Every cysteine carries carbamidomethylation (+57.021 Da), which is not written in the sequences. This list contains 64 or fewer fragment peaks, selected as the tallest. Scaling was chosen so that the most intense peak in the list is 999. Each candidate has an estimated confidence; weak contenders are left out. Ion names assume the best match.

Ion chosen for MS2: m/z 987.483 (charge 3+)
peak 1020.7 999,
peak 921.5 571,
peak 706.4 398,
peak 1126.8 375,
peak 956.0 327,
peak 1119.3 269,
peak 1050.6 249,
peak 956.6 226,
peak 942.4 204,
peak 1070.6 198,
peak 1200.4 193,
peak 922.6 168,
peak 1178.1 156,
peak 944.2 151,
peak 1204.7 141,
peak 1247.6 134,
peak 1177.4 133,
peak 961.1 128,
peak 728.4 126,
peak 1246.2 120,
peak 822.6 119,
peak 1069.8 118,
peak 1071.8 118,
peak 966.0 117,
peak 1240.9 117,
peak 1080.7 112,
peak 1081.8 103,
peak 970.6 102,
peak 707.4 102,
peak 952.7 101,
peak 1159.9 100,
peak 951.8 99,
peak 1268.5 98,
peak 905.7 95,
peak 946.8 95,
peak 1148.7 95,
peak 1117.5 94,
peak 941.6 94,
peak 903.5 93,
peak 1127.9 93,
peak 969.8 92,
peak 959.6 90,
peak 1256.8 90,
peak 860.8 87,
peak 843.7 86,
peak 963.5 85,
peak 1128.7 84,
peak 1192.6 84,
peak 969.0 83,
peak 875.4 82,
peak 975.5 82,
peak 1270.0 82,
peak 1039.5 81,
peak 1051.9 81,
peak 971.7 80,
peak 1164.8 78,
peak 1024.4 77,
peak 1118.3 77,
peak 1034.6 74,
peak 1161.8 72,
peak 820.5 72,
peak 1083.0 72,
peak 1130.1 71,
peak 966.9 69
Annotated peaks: y6 (706.4) | y9 +QSL (1034.6) | y16^2+ (956.0) | y17^2+ +E (1020.7) | y19^2+ +LV (1126.8) | y20^2+ +F (1200.4) | y21^2+ +L (1256.8) | b8 (921.5) | b9 +E (1050.6) | b8-H2O (903.5) | y6 13C (707.4) | b8 13C (922.6)
Proposed peptide: GYEVLFLVEPVDEYCIQSLPEFEGK [fairly high, 90%]
Modified residues: only the fixed ones | Molecular formula: C137H202N28O43S | Share of listed intensity explained: 39% | Bonds covered: 7 of 24

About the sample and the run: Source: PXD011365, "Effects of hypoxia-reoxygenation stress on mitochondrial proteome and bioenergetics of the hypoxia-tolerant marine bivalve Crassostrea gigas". Sample origin: Magallana gigas. Sample conditions: material: gill mitochondria; extract: phosphoprotein-enriched mitochondrial proteins. The proteins had been digested by trypsin. Fragments were measured at unit resolution, so match them within 0.5 m/z.